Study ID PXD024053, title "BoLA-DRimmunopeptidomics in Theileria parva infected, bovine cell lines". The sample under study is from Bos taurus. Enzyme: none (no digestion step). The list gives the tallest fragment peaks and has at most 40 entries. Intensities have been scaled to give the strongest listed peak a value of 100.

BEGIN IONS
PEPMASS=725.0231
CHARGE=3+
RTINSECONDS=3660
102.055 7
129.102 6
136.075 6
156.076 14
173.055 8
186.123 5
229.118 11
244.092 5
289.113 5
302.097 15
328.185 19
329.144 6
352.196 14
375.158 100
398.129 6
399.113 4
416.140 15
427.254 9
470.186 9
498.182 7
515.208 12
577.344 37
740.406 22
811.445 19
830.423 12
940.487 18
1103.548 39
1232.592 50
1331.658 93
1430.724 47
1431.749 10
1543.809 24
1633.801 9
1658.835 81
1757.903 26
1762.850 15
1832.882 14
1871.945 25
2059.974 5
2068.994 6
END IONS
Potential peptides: {"DGENVDLVVEYEAYPKPVH": "almost certain, 99%"}
PTMs: none
Molecular formula: C98H145N23O33
Calculated monoisotopic mass: 2172.0375 Da
Precursor mass error: +4.6 ppm
Cleavages seen: 15 of 18
Peak assignments: 1331.658 y11; 1658.835 y14; 1232.592 y10; 1430.724 y12; 1103.548 y9; 577.344 y5; 1757.903 y15; 1871.945 y16; 1543.809 y13; 740.406 y6; 811.445 y7; 328.185 int VDL; 940.487 y8; 416.140 b4; 302.097 b3; 352.196 y3; 156.076 y1; 515.208 b5; 229.118 int DL; 427.254 int VDLV; 173.055 b2; 498.182 b5-NH3; 102.055 imm. E; 136.075 imm. Y; 398.129 b4-H2O; 329.144 int NVD; 244.092 int EN; 399.113 b4-NH3